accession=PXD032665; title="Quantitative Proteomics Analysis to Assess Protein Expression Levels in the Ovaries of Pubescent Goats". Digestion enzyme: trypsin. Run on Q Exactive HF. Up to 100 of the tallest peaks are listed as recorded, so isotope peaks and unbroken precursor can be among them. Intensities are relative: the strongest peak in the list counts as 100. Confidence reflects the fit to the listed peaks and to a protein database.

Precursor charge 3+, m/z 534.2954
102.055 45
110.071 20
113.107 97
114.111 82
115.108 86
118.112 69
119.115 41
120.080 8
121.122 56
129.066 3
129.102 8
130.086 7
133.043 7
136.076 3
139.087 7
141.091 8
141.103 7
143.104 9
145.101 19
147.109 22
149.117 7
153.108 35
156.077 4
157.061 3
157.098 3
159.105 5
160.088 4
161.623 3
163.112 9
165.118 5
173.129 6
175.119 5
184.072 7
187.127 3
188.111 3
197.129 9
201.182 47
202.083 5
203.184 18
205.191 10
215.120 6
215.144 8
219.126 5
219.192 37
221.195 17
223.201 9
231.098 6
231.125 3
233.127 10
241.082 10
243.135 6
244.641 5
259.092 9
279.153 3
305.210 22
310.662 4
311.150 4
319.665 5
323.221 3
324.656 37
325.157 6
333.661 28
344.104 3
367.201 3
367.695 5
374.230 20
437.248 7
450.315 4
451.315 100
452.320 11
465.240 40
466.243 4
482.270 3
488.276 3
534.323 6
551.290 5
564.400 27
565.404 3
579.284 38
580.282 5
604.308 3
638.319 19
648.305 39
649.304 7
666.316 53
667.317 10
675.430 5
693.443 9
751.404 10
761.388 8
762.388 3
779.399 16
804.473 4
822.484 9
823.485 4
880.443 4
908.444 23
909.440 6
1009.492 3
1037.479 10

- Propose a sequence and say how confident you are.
  (itraq8)-C(cam)NSLEEIK(itraq8) (very high, 99%)

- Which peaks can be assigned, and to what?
  451.32 y1 +K(itraq8), 564.40 y2 +I, 693.44 y3 +E, 822.48 y4 +E, 465.24 b1 +(itraq8)-C(cam), 579.28 b2 +N, 666.32 b3 +S, 779.40 b4 +L, 908.44 b5 +E, 1037.48 b6 +E, 675.43 y3-H2O, 804.47 y4-H2O, 648.31 b3-H2O, 761.39 b4-H2O, 437.25 a1, 551.29 a2, 638.32 a3, 751.40 a4, 880.44 a5, 1009.49 a6, 102.06 imm. E, 133.04 imm. C(cam), 305.21 whole tag, 113.11 tag reporter, 114.11 tag reporter, 115.11 tag reporter, 118.11 tag reporter, 119.12 tag reporter, 121.12 tag reporter, 452.32 y1 13C, 466.24 b1 13C, 565.40 y2 13C, 580.28 b2 13C, 649.30 b3-H2O 13C, 667.32 b3 13C, 762.39 b4-H2O 13C, 823.49 y4 13C, 909.44 b5 13C

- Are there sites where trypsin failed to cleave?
  No missed sites.